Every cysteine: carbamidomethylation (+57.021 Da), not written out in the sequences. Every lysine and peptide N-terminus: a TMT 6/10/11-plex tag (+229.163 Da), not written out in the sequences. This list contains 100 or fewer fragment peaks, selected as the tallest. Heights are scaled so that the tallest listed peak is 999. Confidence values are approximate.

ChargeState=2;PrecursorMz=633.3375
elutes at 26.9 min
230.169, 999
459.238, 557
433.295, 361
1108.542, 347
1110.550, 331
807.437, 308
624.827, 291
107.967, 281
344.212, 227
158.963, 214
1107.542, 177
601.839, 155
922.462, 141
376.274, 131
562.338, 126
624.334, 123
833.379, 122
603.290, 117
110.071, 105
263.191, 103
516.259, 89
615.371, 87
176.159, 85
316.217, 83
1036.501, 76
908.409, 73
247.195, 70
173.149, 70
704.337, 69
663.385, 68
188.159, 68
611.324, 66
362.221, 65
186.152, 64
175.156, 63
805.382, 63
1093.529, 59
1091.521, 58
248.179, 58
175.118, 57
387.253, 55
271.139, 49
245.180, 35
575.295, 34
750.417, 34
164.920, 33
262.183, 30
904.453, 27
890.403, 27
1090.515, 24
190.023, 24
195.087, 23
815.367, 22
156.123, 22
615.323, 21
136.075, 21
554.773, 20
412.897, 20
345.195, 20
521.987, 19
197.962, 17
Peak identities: y1 at 376.27; y2 at 433.30; y3 at 562.34; y4 at 663.39; y5 at 750.42; y6 at 807.44; y7 at 922.46; b1 at 344.21; b2 at 459.24; b3 at 516.26; b4 at 603.29; b5 at 704.34; b6 at 833.38; b7 at 890.40; y7-18 at 904.45; b6-18 at 815.37; a1 at 316.22; a4 at 575.30; a6 at 805.38; prec-18^2 at 624.33; prec-17^2 at 624.83; whole tag at 230.17
What it could be:
1) NDGSTEGK, confident, 99%
Modifications: only the fixed ones | Explained intensity: 56% | Bond coverage: 7 of 7 | Species: Mus musculus

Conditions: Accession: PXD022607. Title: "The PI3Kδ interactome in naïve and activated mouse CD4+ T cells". Sample origin: Mus musculus. Sample conditions: material: CD4+ T cell blasts; extract: streptavidin affinity purification; mixed: p110δ-AviTag vs control pull-down, unstimulated vs TCR-stimulated. enzyme=trypsin. The instrument in this experiment was Q Exactive Plus; ions were fragmented by HCD.